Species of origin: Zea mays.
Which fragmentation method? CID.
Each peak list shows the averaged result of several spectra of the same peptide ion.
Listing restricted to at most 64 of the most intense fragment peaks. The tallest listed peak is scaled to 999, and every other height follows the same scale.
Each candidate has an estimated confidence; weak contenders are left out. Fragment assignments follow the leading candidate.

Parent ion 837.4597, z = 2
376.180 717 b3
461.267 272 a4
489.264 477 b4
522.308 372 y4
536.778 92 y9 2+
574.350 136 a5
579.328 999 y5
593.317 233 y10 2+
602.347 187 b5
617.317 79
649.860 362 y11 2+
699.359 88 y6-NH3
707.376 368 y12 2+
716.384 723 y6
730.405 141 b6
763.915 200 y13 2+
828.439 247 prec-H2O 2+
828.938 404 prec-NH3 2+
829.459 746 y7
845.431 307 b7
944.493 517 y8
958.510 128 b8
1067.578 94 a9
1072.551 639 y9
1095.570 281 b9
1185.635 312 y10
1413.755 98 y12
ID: FLDILQDLHGPHLR
Estimated probability: 0.99
Next best: none in contention
Molecular formula: C77H120N22O20
Calculated mass: 1672.9049 Da
Order taken from the database: P11-R14